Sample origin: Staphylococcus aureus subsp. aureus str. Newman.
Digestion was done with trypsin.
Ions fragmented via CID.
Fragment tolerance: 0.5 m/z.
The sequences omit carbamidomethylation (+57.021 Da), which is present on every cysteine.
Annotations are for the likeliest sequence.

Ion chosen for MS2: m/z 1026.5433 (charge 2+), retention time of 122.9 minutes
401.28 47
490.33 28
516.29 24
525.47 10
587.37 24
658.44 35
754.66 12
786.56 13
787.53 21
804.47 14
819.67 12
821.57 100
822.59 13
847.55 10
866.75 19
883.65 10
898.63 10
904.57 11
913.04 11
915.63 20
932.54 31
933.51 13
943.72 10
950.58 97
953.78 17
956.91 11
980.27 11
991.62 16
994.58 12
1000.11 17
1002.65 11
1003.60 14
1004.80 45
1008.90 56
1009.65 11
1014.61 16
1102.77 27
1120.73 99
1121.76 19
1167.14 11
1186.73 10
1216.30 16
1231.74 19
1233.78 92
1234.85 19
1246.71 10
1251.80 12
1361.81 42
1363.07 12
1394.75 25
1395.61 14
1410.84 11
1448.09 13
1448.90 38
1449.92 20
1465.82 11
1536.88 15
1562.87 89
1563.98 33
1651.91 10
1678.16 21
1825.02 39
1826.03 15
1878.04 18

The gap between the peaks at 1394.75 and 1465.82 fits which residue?
A gap of 71.07 fits alanine (A), residue mass 71.04.

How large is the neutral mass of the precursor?
Computed: 2051.072 Da. Method: (m/z − 1.00728) × 2.

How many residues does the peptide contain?
Peptide length = 18 residues.

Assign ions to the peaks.
* 401.28 = y3
* 490.33 = b4
* 516.29 = y4
* 587.37 = y5 or b5-NH3
* 658.44 = y6
* 804.47 = y7-NH3
* 821.57 = y7
* 822.59 = y7 isotope
* 904.57 = a8
* 913.04 = y16++
* 915.63 = b8-NH3
* 932.54 = b8
* 950.58 = y8
* 1003.60 = y9-H2O or a9
* 1014.61 = b9-NH3
* 1120.73 = y10
* 1121.76 = y10 isotope
* 1231.74 = b11
* 1233.78 = y11
* 1234.85 = y11 isotope
* 1361.81 = y12
* 1394.75 = b12
* 1395.61 = b12 isotope
* 1448.90 = y13
* 1449.92 = y13 isotope
* 1465.82 = b13
* 1536.88 = b14
* 1562.87 = y14
* 1563.98 = y14 isotope
* 1651.91 = b15
* 1825.02 = y16
* 1826.03 = y16 isotope
* 1878.04 = b17

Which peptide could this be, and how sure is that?
KVFDNSQLVAEYAADIIR
Match confidence: 99%

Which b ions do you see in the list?
b4, b8, b11, b12, b13, b14, b15 and b17.

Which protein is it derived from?
Uncharacterized protein (NWMN_1746, A0A0H3KHB9), residues 6 to 23.

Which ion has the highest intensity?
m/z 821.57, ion y7, the last 7 residues (YAADIIR), charge 1+.

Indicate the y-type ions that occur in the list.
y3, y4, y6, y7, y8, y10, y11, y12, y13, y14 and y16.